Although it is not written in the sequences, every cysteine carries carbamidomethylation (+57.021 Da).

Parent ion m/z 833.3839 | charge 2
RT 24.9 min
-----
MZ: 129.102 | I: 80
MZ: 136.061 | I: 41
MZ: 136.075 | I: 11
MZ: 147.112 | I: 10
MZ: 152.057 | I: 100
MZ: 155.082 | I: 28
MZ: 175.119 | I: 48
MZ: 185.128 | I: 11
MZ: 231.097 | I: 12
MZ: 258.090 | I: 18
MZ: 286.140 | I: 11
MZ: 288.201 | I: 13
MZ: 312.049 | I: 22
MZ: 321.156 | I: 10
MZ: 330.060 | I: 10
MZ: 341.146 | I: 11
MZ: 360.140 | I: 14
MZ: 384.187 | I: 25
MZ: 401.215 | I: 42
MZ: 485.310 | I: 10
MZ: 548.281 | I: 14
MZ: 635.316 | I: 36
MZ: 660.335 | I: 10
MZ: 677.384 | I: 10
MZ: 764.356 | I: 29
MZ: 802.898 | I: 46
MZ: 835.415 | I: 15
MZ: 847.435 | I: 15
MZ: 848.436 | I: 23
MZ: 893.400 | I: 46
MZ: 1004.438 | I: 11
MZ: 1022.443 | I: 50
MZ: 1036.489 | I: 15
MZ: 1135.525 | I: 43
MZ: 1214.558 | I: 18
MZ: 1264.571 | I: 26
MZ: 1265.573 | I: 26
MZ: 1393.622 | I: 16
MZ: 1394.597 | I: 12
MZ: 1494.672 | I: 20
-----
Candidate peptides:
- [+43.0058]-KTEELEEESFPER | firm
Modified residues: carbamylation on the N-terminus | Formula: C70H108N18O29 | Calculated mass: 1664.7530 Da | Error: +0.2 ppm | Share of listed intensity explained: 45% | Cleavages seen: 11 of 12 | Protein's organism: Homo sapiens | Precursor neutral mass: 1664.753 Da
What each peak is: 175.119 y1, 231.097 TE internal, 360.140 TEE internal, 384.187 b3-18, 401.215 y3, 548.281 y4, 635.316 y5, 764.356 y6, 893.400 y7, 1004.438 y8-18, 1022.443 y8, 1135.525 y9, 1264.571 y10, 1265.573 y10 isotope, 1393.622 y11, 1494.672 y12

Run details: Organism(s): Homo sapiens. Protease for the digest: trypsin. The fragments were produced by HCD.